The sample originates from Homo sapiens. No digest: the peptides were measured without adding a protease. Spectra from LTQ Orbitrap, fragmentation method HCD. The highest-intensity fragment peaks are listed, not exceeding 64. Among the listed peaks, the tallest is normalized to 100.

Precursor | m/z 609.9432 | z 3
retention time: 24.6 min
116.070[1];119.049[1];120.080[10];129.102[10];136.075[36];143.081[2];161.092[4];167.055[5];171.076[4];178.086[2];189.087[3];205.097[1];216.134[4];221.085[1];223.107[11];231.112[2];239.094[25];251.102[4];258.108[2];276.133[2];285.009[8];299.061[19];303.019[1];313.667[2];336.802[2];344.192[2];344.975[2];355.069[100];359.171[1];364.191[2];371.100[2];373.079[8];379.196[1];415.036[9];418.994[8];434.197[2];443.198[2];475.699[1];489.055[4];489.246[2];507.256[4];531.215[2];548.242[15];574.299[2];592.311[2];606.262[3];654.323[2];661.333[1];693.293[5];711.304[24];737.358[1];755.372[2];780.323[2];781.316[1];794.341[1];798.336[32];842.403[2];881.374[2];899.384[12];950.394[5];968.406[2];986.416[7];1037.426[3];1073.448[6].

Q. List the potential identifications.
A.
1) YSKQFTSSTSYNRGDS (almost certain)

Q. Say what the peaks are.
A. 120.080 Imm-F | 136.075 Imm-Y | 161.092 int(TS-CO) | 171.076 int(TS-H2O) | 189.087 int(TS) | 216.134 int(SK) | 223.107 a2 | 251.102 b2 | 276.133 int(QF) | 344.192 int(SKQ) | 379.196 b3 | 434.197 y4 | 443.198 int(NRGD) | 489.246 b4-H2O | 507.256 b4 | 531.215 y5-NH3 | 548.242 y5 | 654.323 b5 | 693.293 y6-H2O | 711.304 y6 | 737.358 b6-H2O | 755.372 b6 | 780.323 y7-H2O | 781.316 y7-NH3 | 798.336 y7 | 842.403 b7 | 881.374 y8-H2O | 899.384 y8 | 968.406 y9-H2O | 986.416 y9 | 1073.448 y10

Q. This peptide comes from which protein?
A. Fibrinogen alpha chain (FGA, P02671), residues 579 to 594.